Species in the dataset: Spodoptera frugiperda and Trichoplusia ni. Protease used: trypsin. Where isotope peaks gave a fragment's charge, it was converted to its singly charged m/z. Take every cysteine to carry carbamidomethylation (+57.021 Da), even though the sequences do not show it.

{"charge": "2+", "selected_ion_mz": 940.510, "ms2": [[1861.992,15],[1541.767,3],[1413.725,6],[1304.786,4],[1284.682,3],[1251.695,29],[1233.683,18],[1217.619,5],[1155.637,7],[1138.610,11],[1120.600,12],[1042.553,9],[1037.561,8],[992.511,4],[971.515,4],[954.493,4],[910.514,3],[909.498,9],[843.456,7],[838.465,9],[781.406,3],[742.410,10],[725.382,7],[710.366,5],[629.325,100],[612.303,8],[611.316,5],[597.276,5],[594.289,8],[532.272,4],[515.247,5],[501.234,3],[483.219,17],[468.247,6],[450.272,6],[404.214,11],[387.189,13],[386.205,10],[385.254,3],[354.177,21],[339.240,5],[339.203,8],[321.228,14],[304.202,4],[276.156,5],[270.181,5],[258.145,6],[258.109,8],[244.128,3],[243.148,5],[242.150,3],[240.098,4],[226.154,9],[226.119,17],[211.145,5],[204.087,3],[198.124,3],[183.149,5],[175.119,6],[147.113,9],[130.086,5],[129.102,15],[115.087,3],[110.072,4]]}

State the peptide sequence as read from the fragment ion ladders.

For precursor m/z 940.510 and charge 2+: neutral mass 1879.005 Da.

Here is the y series, read from the C-terminus and starting from water plus a proton (19.018):
y1 147.113: +128.095 = K
y2 276.156: +129.043 = E
y3 404.214: +128.058 = Q
y4 532.272: +128.058 = Q
y5 629.325: +97.053 = P
y6 742.410: +113.085 = L/I
y7 843.456: +101.046 = T
y8 971.515: +128.059 = Q
y9 1042.553: +71.038 = A
y10 1155.637: +113.084 = L/I
y11 1284.682: +129.045 = E
y12 1413.725: +129.043 = E
y13 1541.767: +128.042 = Q
End of the y ladder to MH+: 338.25 = a stretch of undetermined residues

Here is the b series, read from the N-terminus and starting from a proton (1.007):
b2 226.154: +225.147 = a gap consistent with K + P
b3 339.240: +113.086 = L/I
b ion 725.382: +386.142 = a stretch of undetermined residues
b ion 838.465: +113.083 = L/I
b ion 909.498: +71.033 = A
b ion 1037.561: +128.063 = Q
b ion 1138.610: +101.049 = T
b ion 1251.695: +113.085 = L/I

That gives (225.147 Da)LQEELAQTLPQQEK; these steps do not settle the rest. L stands for leucine or isoleucine, which have the same mass.

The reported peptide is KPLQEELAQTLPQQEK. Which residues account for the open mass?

The gap of 225.147 is KP, calculated 225.148.
Whole peptide: calculated 1879.005 Da, measured 1879.005.

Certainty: very strong, 99%
What each peak is: y1-H2O at 129.102, y1-NH3 at 130.086, y1 at 147.113, internal PL-CO at 183.149, internal PQ-CO at 198.124, internal PL at 211.145, internal PQ at 226.119, b2 at 226.154, internal QE-H2O at 240.098, internal LQ at 242.150, internal QE at 258.109, y2-H2O at 258.145, y2 at 276.156, b3-H2O at 321.228, internal PLQ at 339.203, b3 at 339.240, internal PQQ at 354.177, y3-H2O at 386.205, y3-NH3 at 387.189, y3 at 404.214, b4-NH3 at 450.272, internal PLQE at 468.247, internal PQQE at 483.219, y4-NH3 at 515.247, y4 at 532.272, y5-H2O at 611.316, y5-NH3 at 612.303, y5 at 629.325, b6 at 725.382, y6 at 742.410, b7 at 838.465, y7 at 843.456, b8 at 909.498, y8-NH3 at 954.493, y8 at 971.515, b9 at 1037.561, y9 at 1042.553, b10-H2O at 1120.600, b10 at 1138.610, y10 at 1155.637, b11-H2O at 1233.683, b11 at 1251.695, y11 at 1284.682, y12 at 1413.725, y13 at 1541.767